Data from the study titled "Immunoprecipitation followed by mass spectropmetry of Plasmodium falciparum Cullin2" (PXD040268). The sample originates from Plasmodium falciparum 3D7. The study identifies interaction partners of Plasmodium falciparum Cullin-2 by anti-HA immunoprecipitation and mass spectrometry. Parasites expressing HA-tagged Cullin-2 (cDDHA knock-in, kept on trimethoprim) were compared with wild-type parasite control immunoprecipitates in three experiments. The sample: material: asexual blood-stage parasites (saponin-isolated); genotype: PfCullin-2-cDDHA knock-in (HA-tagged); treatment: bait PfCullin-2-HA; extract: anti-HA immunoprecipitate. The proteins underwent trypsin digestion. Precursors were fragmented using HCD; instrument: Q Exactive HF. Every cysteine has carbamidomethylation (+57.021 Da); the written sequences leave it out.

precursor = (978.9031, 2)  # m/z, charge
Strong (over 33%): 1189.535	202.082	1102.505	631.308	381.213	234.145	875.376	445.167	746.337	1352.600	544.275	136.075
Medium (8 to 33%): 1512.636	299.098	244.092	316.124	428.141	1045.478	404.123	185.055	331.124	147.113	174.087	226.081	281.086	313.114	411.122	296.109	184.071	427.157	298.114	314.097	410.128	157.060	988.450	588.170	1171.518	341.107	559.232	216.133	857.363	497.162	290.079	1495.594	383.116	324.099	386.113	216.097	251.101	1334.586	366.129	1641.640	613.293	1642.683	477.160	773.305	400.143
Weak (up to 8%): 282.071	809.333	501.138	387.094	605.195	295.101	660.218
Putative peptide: NSNECYSGGIEDSYFSK
Est. probability: 0.99
Error: +3.7 ppm; Intensity explained: 84%; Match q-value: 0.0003; Species: Plasmodium falciparum
Ion assignments: y(1) +K (147.113), y(2) +S (234.145), y(3) +F (381.213), y(4) +Y (544.275), y(5) +S (631.308), y(6) +D (746.337), y(7) +E (875.376), y(9) +GI (1045.478), y(10) +G (1102.505), y(11) +S (1189.535), y(12) +Y (1352.600), y(13) +C (1512.636), b(2) +NS (202.082), b(3) +N (316.124), b(4) +E (445.167), b(5) +C (605.195), y(2)-H2O (216.133), y(5)-H2O (613.293), y(7)-H2O (857.363), y(11)-H2O (1171.518), y(12)-H2O (1334.586), y(13)-NH3 (1495.594), b(2)-H2O (184.071), b(2)-NH3 (185.055), b(3)-H2O (298.114), b(3)-NH3 (299.098), b(4)-H2O (427.157), b(4)-NH3 (428.141), b(5)-NH3 (588.170), a(2) (174.087), int NE-CO (216.097), int NE-H2O (226.081), int NE (244.092), int YS (251.101), int EC (290.079), int SNE-H2O (313.114), int CY (324.099), int SNE (331.124), int DSY (366.129), int NEC-H2O (386.113), int NEC (404.123), imm Y (136.075)